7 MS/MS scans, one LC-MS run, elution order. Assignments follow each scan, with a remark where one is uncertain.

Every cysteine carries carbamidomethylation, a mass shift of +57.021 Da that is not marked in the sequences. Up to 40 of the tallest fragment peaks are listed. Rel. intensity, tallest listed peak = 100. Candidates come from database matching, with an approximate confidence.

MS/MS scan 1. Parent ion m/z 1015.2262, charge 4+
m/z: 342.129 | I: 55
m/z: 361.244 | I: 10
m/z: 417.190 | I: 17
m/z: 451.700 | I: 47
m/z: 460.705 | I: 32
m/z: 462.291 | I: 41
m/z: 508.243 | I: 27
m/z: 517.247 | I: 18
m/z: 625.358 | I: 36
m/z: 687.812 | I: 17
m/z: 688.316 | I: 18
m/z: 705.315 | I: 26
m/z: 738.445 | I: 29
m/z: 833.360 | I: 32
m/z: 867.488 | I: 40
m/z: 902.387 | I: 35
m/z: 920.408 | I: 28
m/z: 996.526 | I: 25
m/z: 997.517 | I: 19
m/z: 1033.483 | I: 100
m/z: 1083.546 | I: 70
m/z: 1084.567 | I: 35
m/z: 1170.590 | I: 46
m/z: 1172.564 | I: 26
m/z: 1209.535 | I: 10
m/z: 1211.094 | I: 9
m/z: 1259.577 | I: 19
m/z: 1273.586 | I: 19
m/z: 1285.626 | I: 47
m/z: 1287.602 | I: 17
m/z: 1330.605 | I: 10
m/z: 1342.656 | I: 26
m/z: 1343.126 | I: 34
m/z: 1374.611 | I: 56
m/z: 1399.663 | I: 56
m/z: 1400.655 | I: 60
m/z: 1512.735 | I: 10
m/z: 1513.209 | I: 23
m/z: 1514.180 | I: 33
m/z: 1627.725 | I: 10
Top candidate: AHVEHMQSLPEDPLETSKEEEELNDSSEELYTTIK
Confidence: very high
PTMs: none
Formula: C172H269N43O68S
Precursor error: +3.0 ppm
Intensity explained: 84%
Protein match: PR domain zinc finger protein 2 (PRDM2, Q13029)
Position in protein: 1240-1274
Neutral mass: 4056.876 Da
Labelled peaks:
m/z: 342.129 | I: 55 [int. PED]
m/z: 361.244 | I: 10 [y3]
m/z: 417.190 | I: 17 [b7²⁺]
m/z: 451.700 | I: 47 [b8-H2O²⁺]
m/z: 460.705 | I: 32 [b8²⁺]
m/z: 462.291 | I: 41 [y4]
m/z: 508.243 | I: 27 [b9-H2O²⁺]
m/z: 517.247 | I: 18 [b9²⁺]
m/z: 625.358 | I: 36 [y5]
m/z: 687.812 | I: 17 [b12²⁺]
m/z: 688.316 | I: 18 [b12²⁺ iso1]
m/z: 705.315 | I: 26 [b6]
m/z: 738.445 | I: 29 [y6]
m/z: 833.360 | I: 32 [b7]
m/z: 867.488 | I: 40 [y7]
m/z: 902.387 | I: 35 [b8-H2O]
m/z: 920.408 | I: 28 [b8]
m/z: 996.526 | I: 25 [y8]
m/z: 997.517 | I: 19 [?]
m/z: 1033.483 | I: 100 [b9]
m/z: 1083.546 | I: 70 [y9]
m/z: 1084.567 | I: 35 [?]
m/z: 1170.590 | I: 46 [y10]
m/z: 1172.564 | I: 26 [?]
m/z: 1209.535 | I: 10 [?]
m/z: 1211.094 | I: 9 [?]
m/z: 1259.577 | I: 19 [b11]
m/z: 1273.586 | I: 19 [b22²⁺]
m/z: 1285.626 | I: 47 [y11]
m/z: 1287.602 | I: 17 [?]
m/z: 1330.605 | I: 10 [?]
m/z: 1342.656 | I: 26 [y23²⁺]
m/z: 1343.126 | I: 34 [?]
m/z: 1374.611 | I: 56 [b12]
m/z: 1399.663 | I: 56 [y12]
m/z: 1400.655 | I: 60 [y12 iso1]
m/z: 1512.735 | I: 10 [y13]
m/z: 1513.209 | I: 23 [y26²⁺]
m/z: 1514.180 | I: 33 [?]
m/z: 1627.725 | I: 10 [?]

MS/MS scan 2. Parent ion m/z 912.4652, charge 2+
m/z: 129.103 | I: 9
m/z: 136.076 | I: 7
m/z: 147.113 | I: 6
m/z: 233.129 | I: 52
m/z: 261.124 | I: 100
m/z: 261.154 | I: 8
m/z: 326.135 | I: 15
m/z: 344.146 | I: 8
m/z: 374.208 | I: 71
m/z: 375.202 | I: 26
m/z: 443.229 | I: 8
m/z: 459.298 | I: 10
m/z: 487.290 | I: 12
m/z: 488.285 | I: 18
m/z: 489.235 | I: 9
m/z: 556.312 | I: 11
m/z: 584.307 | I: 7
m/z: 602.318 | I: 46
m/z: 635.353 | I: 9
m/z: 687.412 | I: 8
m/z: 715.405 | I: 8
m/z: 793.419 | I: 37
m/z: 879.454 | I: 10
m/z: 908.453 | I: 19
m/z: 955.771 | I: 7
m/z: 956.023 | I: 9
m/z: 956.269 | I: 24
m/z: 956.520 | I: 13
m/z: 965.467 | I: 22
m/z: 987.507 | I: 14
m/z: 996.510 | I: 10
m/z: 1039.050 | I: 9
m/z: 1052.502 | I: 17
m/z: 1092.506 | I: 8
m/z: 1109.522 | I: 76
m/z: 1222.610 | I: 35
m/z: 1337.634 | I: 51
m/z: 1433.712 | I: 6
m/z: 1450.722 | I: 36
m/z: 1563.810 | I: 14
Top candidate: PYIIDLGSGN(+0.98)GTFLNNK
Confidence: very high
PTMs: deamidation on N10
Formula: C82H126N20O27
Precursor error: +3.1 ppm
Intensity explained: 83%
Protein match: Smad nuclear-interacting protein 1 (SNIP1, Q8TAD8)
Position in protein: 326-342
Neutral mass: 1822.916 Da
Labelled peaks:
m/z: 129.103 | I: 9 [y1-H2O]
m/z: 136.076 | I: 7 [imm(Y)]
m/z: 147.113 | I: 6 [y1]
m/z: 233.129 | I: 52 [a2]
m/z: 261.124 | I: 100 [b2]
m/z: 261.154 | I: 8 [y2]
m/z: 326.135 | I: 15 [?]
m/z: 344.146 | I: 8 [?]
m/z: 374.208 | I: 71 [b3]
m/z: 375.202 | I: 26 [y3]
m/z: 443.229 | I: 8 [?]
m/z: 459.298 | I: 10 [a4]
m/z: 487.290 | I: 12 [b4]
m/z: 488.285 | I: 18 [y4]
m/z: 489.235 | I: 9 [?]
m/z: 556.312 | I: 11 [?]
m/z: 584.307 | I: 7 [b5-H2O]
m/z: 602.318 | I: 46 [b5]
m/z: 635.353 | I: 9 [y5]
m/z: 687.412 | I: 8 [a6]
m/z: 715.405 | I: 8 [b6]
m/z: 793.419 | I: 37 [y7]
m/z: 879.454 | I: 10 [?]
m/z: 908.453 | I: 19 [y8]
m/z: 955.771 | I: 7 [?]
m/z: 956.023 | I: 9 [?]
m/z: 956.269 | I: 24 [?]
m/z: 956.520 | I: 13 [?]
m/z: 965.467 | I: 22 [y9]
m/z: 987.507 | I: 14 [?]
m/z: 996.510 | I: 10 [?]
m/z: 1039.050 | I: 9 [?]
m/z: 1052.502 | I: 17 [y10]
m/z: 1092.506 | I: 8 [y11-NH3]
m/z: 1109.522 | I: 76 [y11]
m/z: 1222.610 | I: 35 [y12]
m/z: 1337.634 | I: 51 [y13]
m/z: 1433.712 | I: 6 [y14-NH3]
m/z: 1450.722 | I: 36 [y14]
m/z: 1563.810 | I: 14 [y15]

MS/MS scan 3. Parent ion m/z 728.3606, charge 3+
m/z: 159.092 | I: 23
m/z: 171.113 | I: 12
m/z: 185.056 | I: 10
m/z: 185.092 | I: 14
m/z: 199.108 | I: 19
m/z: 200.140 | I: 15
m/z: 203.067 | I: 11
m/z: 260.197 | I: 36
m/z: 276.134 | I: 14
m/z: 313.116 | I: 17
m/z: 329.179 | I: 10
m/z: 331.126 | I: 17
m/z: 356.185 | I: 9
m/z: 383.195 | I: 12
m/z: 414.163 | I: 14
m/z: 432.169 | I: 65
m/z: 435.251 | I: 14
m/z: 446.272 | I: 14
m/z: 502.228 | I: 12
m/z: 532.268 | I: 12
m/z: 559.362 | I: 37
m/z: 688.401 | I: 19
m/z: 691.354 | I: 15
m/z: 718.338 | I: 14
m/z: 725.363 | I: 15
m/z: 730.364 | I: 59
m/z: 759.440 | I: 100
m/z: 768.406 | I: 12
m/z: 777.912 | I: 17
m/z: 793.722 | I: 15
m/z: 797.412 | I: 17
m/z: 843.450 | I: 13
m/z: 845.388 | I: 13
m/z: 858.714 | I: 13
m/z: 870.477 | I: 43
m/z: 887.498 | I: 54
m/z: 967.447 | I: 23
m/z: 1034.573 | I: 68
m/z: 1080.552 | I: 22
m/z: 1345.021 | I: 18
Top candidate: DSQTPTPSSTFFQAELWIK
Confidence: very high
PTMs: none
Formula: C100H147N23O32
Precursor error: +0.8 ppm
Intensity explained: 67%
Protein match: Sentrin-specific protease 1 (SENP1, Q9P0U3)
Position in protein: 325-343
Neutral mass: 2182.060 Da
Labelled peaks:
m/z: 159.092 | I: 23 [imm(W)]
m/z: 171.113 | I: 12 [int. TP-CO]
m/z: 185.056 | I: 10 [b2-H2O]
m/z: 185.092 | I: 14 [int. PS]
m/z: 199.108 | I: 19 [int. TP]
m/z: 200.140 | I: 15 [?]
m/z: 203.067 | I: 11 [b2]
m/z: 260.197 | I: 36 [y2]
m/z: 276.134 | I: 14 [int. FQ]
m/z: 313.116 | I: 17 [b3-H2O]
m/z: 329.179 | I: 10 [?]
m/z: 331.126 | I: 17 [b3]
m/z: 356.185 | I: 9 [?]
m/z: 383.195 | I: 12 [int. PTPS]
m/z: 414.163 | I: 14 [b4-H2O]
m/z: 432.169 | I: 65 [b4]
m/z: 435.251 | I: 14 [y7-H2O²⁺]
m/z: 446.272 | I: 14 [y3]
m/z: 502.228 | I: 12 [?]
m/z: 532.268 | I: 12 [?]
m/z: 559.362 | I: 37 [y4]
m/z: 688.401 | I: 19 [y5]
m/z: 691.354 | I: 15 [?]
m/z: 718.338 | I: 14 [?]
m/z: 725.363 | I: 15 [?]
m/z: 730.364 | I: 59 [?]
m/z: 759.440 | I: 100 [y6]
m/z: 768.406 | I: 12 [y13-H2O²⁺]
m/z: 777.912 | I: 17 [?]
m/z: 793.722 | I: 15 [?]
m/z: 797.412 | I: 17 [?]
m/z: 843.450 | I: 13 [?]
m/z: 845.388 | I: 13 [?]
m/z: 858.714 | I: 13 [?]
m/z: 870.477 | I: 43 [y7-NH3]
m/z: 887.498 | I: 54 [y7]
m/z: 967.447 | I: 23 [?]
m/z: 1034.573 | I: 68 [y8]
m/z: 1080.552 | I: 22 [?]
m/z: 1345.021 | I: 18 [?]

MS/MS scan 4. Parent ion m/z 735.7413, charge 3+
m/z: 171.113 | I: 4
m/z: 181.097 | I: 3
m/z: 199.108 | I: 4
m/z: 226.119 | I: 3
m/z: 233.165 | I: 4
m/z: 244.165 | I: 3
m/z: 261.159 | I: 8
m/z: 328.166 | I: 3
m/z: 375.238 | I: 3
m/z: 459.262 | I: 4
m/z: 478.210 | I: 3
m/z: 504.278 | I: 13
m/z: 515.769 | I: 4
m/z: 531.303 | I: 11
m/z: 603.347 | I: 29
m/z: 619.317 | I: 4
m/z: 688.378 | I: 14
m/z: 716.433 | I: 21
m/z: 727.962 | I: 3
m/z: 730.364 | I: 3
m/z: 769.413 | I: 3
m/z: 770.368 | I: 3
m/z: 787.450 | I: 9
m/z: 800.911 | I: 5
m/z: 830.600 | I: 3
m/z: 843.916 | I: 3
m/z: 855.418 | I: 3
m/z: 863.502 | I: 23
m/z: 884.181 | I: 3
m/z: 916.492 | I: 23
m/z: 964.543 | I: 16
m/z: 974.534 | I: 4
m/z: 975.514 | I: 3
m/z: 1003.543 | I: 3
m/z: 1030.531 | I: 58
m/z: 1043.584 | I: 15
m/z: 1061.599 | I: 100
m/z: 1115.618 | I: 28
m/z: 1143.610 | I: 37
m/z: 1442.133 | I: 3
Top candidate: FLERAAVENLPTFLVELSR with an M+1 precursor
Confidence: high
PTMs: none
Formula: C101H162N26O29
Intensity explained: 88%
Protein match: Importin subunit beta-1 (KPNB1, Q14974)
Position in protein: 24-42
Neutral mass: 2204.202 Da (M+1 peak)
Labelled peaks:
m/z: 171.113 | I: 4 [int. AV]
m/z: 181.097 | I: 3 [int. PT-H2O]
m/z: 199.108 | I: 4 [int. PT]
m/z: 226.119 | I: 3 [?]
m/z: 233.165 | I: 4 [a2]
m/z: 244.165 | I: 3 [?]
m/z: 261.159 | I: 8 [b2]
m/z: 328.166 | I: 3 [?]
m/z: 375.238 | I: 3 [y3]
m/z: 459.262 | I: 4 [int. LPTF]
m/z: 478.210 | I: 3 [?]
m/z: 504.278 | I: 13 [y4]
m/z: 515.769 | I: 4 [b9²⁺]
m/z: 531.303 | I: 11 [y9²⁺]
m/z: 603.347 | I: 29 [y5]
m/z: 619.317 | I: 4 [?]
m/z: 688.378 | I: 14 [b6]
m/z: 716.433 | I: 21 [y6]
m/z: 727.962 | I: 3 [?]
m/z: 730.364 | I: 3 [?]
m/z: 769.413 | I: 3 [?]
m/z: 770.368 | I: 3 [?]
m/z: 787.450 | I: 9 [b7]
m/z: 800.911 | I: 5 [?]
m/z: 830.600 | I: 3 [?]
m/z: 843.916 | I: 3 [?]
m/z: 855.418 | I: 3 [?]
m/z: 863.502 | I: 23 [y7]
m/z: 884.181 | I: 3 [?]
m/z: 916.492 | I: 23 [b8]
m/z: 964.543 | I: 16 [y8]
m/z: 974.534 | I: 4 [?]
m/z: 975.514 | I: 3 [?]
m/z: 1003.543 | I: 3 [?]
m/z: 1030.531 | I: 58 [b9]
m/z: 1043.584 | I: 15 [y9-H2O]
m/z: 1061.599 | I: 100 [y9]
m/z: 1115.618 | I: 28 [a10]
m/z: 1143.610 | I: 37 [b10]
m/z: 1442.133 | I: 3 [?]

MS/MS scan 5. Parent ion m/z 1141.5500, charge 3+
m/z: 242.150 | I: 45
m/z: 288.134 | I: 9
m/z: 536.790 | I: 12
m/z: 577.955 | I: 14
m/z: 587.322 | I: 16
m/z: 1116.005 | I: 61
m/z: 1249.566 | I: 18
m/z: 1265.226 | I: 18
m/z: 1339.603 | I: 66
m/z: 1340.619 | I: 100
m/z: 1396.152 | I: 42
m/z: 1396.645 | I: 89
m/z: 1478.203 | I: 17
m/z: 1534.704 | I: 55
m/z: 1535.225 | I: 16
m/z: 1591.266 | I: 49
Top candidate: LQLNYLGNYIPRFWTFETGCTVCDEGLR
Confidence: low
Neutral mass: 3421.628 Da
Labelled peaks:
m/z: 242.150 | I: 45 [b2]
m/z: 288.134 | I: 9 [int. WT]
m/z: 536.790 | I: 12 [?]
m/z: 577.955 | I: 14 [?]
m/z: 587.322 | I: 16 [?]
m/z: 1116.005 | I: 61 [y18²⁺]
m/z: 1249.566 | I: 18 [?]
m/z: 1265.226 | I: 18 [?]
m/z: 1339.603 | I: 66 [y22²⁺]
m/z: 1340.619 | I: 100 [?]
m/z: 1396.152 | I: 42 [y23²⁺]
m/z: 1396.645 | I: 89 [y23²⁺ iso1]
m/z: 1478.203 | I: 17 [?]
m/z: 1534.704 | I: 55 [y25²⁺]
m/z: 1535.225 | I: 16 [?]
m/z: 1591.266 | I: 49 [?]

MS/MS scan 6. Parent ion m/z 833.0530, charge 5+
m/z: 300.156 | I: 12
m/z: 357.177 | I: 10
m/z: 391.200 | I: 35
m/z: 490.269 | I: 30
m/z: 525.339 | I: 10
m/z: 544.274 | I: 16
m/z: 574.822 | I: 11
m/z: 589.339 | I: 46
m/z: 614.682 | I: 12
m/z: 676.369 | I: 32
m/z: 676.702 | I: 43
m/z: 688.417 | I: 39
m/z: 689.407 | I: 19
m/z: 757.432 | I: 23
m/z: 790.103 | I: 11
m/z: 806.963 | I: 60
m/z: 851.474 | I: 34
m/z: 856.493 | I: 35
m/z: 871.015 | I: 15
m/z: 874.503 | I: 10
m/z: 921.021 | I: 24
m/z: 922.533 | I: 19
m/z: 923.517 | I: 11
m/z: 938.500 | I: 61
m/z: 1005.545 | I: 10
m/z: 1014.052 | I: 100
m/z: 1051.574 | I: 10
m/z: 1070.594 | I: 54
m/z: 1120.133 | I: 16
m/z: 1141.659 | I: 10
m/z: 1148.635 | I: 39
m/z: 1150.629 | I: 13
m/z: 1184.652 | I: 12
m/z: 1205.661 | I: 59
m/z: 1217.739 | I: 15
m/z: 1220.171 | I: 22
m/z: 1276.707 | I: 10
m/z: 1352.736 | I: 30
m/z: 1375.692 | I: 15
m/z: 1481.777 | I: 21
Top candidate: TPASPVVHIRGLIDGVVEADLVEALQEFGPISYVVVM(+15.99)PK
Confidence: very high
PTMs: oxidation on M37
Formula: C190H306N46O56S
Precursor error: +1.3 ppm
Intensity explained: 87%
Protein match: Heterogeneous nuclear ribonucleoprotein L (HNRNPL, P14866)
Position in protein: 98-136
Neutral mass: 4160.229 Da
Labelled peaks:
m/z: 300.156 | I: 12 [int. VEA]
m/z: 357.177 | I: 10 [b4]
m/z: 391.200 | I: 35 [y3]
m/z: 490.269 | I: 30 [y4]
m/z: 525.339 | I: 10 [y5-CH4SO]
m/z: 544.274 | I: 16 [?]
m/z: 574.822 | I: 11 [y10²⁺]
m/z: 589.339 | I: 46 [y5]
m/z: 614.682 | I: 12 [?]
m/z: 676.369 | I: 32 [b20³⁺]
m/z: 676.702 | I: 43 [b20³⁺ iso1]
m/z: 688.417 | I: 39 [y6]
m/z: 689.407 | I: 19 [?]
m/z: 757.432 | I: 23 [b15²⁺]
m/z: 790.103 | I: 11 [b23³⁺]
m/z: 806.963 | I: 60 [b16²⁺]
m/z: 851.474 | I: 34 [y7]
m/z: 856.493 | I: 35 [b17²⁺]
m/z: 871.015 | I: 15 [?]
m/z: 874.503 | I: 10 [y8-CH4SO]
m/z: 921.021 | I: 24 [b18²⁺]
m/z: 922.533 | I: 19 [?]
m/z: 923.517 | I: 11 [?]
m/z: 938.500 | I: 61 [y8]
m/z: 1005.545 | I: 10 [b20-NH3²⁺]
m/z: 1014.052 | I: 100 [b20²⁺]
m/z: 1051.574 | I: 10 [y9]
m/z: 1070.594 | I: 54 [b21²⁺]
m/z: 1120.133 | I: 16 [b22²⁺]
m/z: 1141.659 | I: 10 [y11-CH4SO]
m/z: 1148.635 | I: 39 [y10]
m/z: 1150.629 | I: 13 [?]
m/z: 1184.652 | I: 12 [b23²⁺]
m/z: 1205.661 | I: 59 [y11]
m/z: 1217.739 | I: 15 [?]
m/z: 1220.171 | I: 22 [b24²⁺]
m/z: 1276.707 | I: 10 [b25²⁺]
m/z: 1352.736 | I: 30 [y12]
m/z: 1375.692 | I: 15 [?]
m/z: 1481.777 | I: 21 [y13]

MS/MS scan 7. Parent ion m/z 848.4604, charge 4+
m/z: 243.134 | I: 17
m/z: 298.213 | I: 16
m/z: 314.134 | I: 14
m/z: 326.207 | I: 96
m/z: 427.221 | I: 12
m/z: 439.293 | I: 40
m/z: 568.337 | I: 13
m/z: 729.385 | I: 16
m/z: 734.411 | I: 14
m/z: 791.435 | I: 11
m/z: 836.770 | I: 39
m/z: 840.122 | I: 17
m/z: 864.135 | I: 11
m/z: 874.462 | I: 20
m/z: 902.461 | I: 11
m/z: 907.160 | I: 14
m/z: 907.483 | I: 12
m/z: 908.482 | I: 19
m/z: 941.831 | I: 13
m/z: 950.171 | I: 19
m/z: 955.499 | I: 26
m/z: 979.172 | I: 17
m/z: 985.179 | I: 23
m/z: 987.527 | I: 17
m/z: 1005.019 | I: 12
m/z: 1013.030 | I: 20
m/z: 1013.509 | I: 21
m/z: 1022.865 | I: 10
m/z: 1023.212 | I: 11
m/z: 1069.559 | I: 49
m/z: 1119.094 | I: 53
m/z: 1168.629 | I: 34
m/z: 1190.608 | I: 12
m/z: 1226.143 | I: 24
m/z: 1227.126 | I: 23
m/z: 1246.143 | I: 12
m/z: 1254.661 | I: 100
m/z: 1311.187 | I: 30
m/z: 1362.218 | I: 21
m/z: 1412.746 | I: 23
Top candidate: (+42.01)-AVLLETTLGDVVIDLYTEERPRACLNFLK
Confidence: high
PTMs: acetylation on the N-terminus
Formula: C152H248N38O47S
Precursor error: +6.5 ppm
Intensity explained: 63%
Protein match: Peptidyl-prolyl cis-trans isomerase-like 4 (PPIL4, Q8WUA2)
Position in protein: 2-30
Neutral mass: 3389.812 Da
Labelled peaks:
m/z: 243.134 | I: 17 [int. LE]
m/z: 298.213 | I: 16 [a3]
m/z: 314.134 | I: 14 [?]
m/z: 326.207 | I: 96 [b3]
m/z: 427.221 | I: 12 [?]
m/z: 439.293 | I: 40 [b4]
m/z: 568.337 | I: 13 [b5]
m/z: 729.385 | I: 16 [?]
m/z: 734.411 | I: 14 [?]
m/z: 791.435 | I: 11 [?]
m/z: 836.770 | I: 39 [y21³⁺]
m/z: 840.122 | I: 17 [?]
m/z: 864.135 | I: 11 [?]
m/z: 874.462 | I: 20 [y22³⁺]
m/z: 902.461 | I: 11 [?]
m/z: 907.160 | I: 14 [?]
m/z: 907.483 | I: 12 [?]
m/z: 908.482 | I: 19 [?]
m/z: 941.831 | I: 13 [y24³⁺]
m/z: 950.171 | I: 19 [?]
m/z: 955.499 | I: 26 [y15²⁺]
m/z: 979.172 | I: 17 [?]
m/z: 985.179 | I: 23 [?]
m/z: 987.527 | I: 17 [?]
m/z: 1005.019 | I: 12 [?]
m/z: 1013.030 | I: 20 [y16²⁺]
m/z: 1013.509 | I: 21 [?]
m/z: 1022.865 | I: 10 [?]
m/z: 1023.212 | I: 11 [?]
m/z: 1069.559 | I: 49 [y17²⁺]
m/z: 1119.094 | I: 53 [y18²⁺]
m/z: 1168.629 | I: 34 [y19²⁺]
m/z: 1190.608 | I: 12 [?]
m/z: 1226.143 | I: 24 [y20²⁺]
m/z: 1227.126 | I: 23 [?]
m/z: 1246.143 | I: 12 [y21-NH3²⁺]
m/z: 1254.661 | I: 100 [y21²⁺]
m/z: 1311.187 | I: 30 [y22²⁺]
m/z: 1362.218 | I: 21 [?]
m/z: 1412.746 | I: 23 [?]

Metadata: Sample: Homo sapiens. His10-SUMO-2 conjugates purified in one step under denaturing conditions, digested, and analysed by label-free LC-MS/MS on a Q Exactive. Experimental condition: strain: U2OS; treatment: hydroxyurea; time: 2 h; extract: His10-SUMO-2 conjugate purification (denaturing). The proteins had been digested by trypsin. MS/MS fragmentation: HCD.